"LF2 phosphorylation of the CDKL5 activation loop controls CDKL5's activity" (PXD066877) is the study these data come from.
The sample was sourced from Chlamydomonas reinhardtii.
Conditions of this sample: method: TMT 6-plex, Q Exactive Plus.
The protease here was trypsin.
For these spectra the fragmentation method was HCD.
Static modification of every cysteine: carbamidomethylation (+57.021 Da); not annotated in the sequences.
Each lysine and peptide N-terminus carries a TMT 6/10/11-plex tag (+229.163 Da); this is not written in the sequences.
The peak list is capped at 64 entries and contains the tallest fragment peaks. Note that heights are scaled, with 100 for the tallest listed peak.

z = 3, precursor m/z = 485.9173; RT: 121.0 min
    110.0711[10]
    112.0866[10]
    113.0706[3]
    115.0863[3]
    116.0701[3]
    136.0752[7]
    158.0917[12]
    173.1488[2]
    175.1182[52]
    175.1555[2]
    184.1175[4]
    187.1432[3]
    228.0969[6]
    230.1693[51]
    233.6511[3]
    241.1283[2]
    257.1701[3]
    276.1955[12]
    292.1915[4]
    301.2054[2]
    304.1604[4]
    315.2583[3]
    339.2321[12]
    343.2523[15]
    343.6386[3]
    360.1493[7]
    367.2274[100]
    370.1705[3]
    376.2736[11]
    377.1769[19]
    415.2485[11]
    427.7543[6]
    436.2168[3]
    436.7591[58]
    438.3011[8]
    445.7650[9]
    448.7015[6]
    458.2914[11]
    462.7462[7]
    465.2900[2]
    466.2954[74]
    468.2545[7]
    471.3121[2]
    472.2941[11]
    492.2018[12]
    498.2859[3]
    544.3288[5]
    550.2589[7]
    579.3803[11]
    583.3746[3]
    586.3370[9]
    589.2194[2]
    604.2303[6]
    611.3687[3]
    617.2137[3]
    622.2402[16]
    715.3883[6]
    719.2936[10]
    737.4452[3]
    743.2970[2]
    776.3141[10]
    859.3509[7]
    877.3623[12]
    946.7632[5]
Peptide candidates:
1. HVITGP[Oxidation]NDSDR (moderate)
Neutral mass: 1454.730 Da
Labelled peaks: 110.07 immonium H; 112.09 immonium R-NH3; 158.09 y1-NH3+; 175.12 y1+; 184.12 b1++; 228.10 internal P[Oxidation]N; 230.17 intact tag; 233.65 b2++; 339.23 a1+; 360.15 y6++; 367.23 b1+; 377.18 y3+; 438.30 a2+; 466.30 b2+; 492.20 y4+; 579.38 b3+; 589.22 y5-NH3+; 719.29 y6+; 737.45 b5+; 776.31 y7+; 859.35 y8-H2O+; 877.36 y8+